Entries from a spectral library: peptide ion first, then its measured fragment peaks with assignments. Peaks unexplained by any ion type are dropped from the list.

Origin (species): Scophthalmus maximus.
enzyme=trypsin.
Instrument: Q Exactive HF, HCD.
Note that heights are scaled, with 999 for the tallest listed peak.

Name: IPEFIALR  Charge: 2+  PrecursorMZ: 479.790
120.081 124 imm. F
175.119 83 y1
183.149 100 a2
199.108 201 PE-28 internal
211.145 69 b2
227.103 290 PE internal
359.240 84 y3
374.170 90 PEF internal
423.248 999 y7(2+)
472.325 141 y4
487.253 22 b4
619.392 545 y5
730.428 31 y6-18
748.435 529 y6
845.489 395 y7
Assignment confidence: 0.99

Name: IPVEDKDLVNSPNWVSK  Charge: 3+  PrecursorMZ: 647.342
129.102 677 y1-18
130.086 193 y1-17
147.113 544 y1
159.092 640 imm. W
183.150 220 a2
211.144 263 b2
234.146 344 y2
609.649 652 y16(3+)
609.979 999 y16(3+)+i
730.390 496 y6
751.385 190 y13(2+)
751.886 197 y13(2+)+i
797.397 202 b7
815.911 396 y14(2+)
817.424 356 y7
865.439 400 y15(2+)
905.452 198 y16-17(2+)
913.960 476 y16(2+)
914.461 588 y16(2+)+i
931.468 541 y8
Assignment confidence: 0.99

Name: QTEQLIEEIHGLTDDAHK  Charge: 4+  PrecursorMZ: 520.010
110.071 421 imm. H
129.103 65 y1-18
130.086 52 y1-17
147.113 98 y1
197.129 70 LT-18 internal
213.088 58 b2-17
215.140 56 LT internal
230.114 98 b2
240.098 67 EQ-18 internal
243.135 83 IE internal
258.110 67 EQ internal
259.093 78 EE internal
266.162 51 y2-18
284.173 70 y2
341.146 49 b3-18
355.211 109 y3
359.155 114 b3
372.179 79 IEE internal
469.204 221 b4-18
470.183 147 b4-17
487.215 334 b4
493.247 54 y13(3+)
497.242 345 y9(2+)
509.235 89 EEIH internal
553.787 80 y10(2+)
554.286 103 y10(2+)+i
582.288 258 b5-18
585.263 57 y5
600.298 337 b5
609.301 93 y11-18(2+)
618.302 161 y11(2+)
673.819 486 y12-18(2+)
682.826 999 y12(2+)
686.311 99 y6
739.367 320 y13(2+)
795.908 51 y14(2+)
856.417 430 y8
993.469 170 y9
Assignment confidence: 0.99

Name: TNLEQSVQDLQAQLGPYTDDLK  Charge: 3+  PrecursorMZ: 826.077
129.102 72 y1-18
136.076 99 imm. Y
147.113 85 y1
200.103 123 QA internal
216.098 254 b2
242.149 96 LQ internal
244.093 94 QD internal
260.196 87 y2
328.162 60 QAQ internal
329.182 123 b3
357.177 77 NLE internal
375.224 51 y3
426.210 104 y7(2+)
458.230 90 b4
485.238 63 NLEQ internal
566.287 58 y10-18(2+)
586.281 142 b5
591.297 107 y5
592.227 52 PYTDD internal
655.312 63 b6-18
754.368 147 y6
755.359 98 b7-17
772.385 110 b7
851.415 331 y7
890.430 53 y8-18
900.445 58 b8
908.437 999 y8
1015.468 223 b9
1021.522 403 y9
1110.549 54 b10-18
1128.543 78 b10
1132.557 148 y10-17
1149.573 102 y10
1220.618 247 y11
1348.673 50 y12
Assignment confidence: 0.99